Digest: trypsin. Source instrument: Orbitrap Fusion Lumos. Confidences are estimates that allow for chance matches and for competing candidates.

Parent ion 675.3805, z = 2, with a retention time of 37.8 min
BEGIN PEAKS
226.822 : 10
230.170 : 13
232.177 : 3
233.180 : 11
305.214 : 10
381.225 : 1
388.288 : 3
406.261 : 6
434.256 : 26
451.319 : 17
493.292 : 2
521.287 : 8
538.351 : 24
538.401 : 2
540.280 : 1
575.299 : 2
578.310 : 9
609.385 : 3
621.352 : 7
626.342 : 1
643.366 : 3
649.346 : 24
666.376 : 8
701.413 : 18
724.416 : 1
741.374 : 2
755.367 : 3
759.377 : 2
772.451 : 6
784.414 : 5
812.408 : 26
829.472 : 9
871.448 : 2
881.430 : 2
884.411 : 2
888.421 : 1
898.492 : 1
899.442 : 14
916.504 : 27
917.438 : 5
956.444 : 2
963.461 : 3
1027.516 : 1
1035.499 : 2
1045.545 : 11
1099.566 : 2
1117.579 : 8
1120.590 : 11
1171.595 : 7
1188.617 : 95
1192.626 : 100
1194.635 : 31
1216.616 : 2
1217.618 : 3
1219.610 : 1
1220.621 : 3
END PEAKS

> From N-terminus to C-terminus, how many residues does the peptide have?
7 residues.

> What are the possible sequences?
(tmtpro)-ESGAYSK(tmtpro) - 99%

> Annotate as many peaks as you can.
451.32 -> y1; 538.35 -> y2; 701.41 -> y3; 772.45 -> y4; 829.47 -> y5; 916.50 -> y6; 434.26 -> b1; 521.29 -> b2; 578.31 -> b3; 649.35 -> b4; 812.41 -> b5; 899.44 -> b6; 898.49 -> y6-H2O; 881.43 -> b6-H2O; 406.26 -> a1; 493.29 -> a2; 621.35 -> a4; 784.41 -> a5; 871.45 -> a6; 666.38 -> precursor-H2O 2+; 305.21 -> whole tag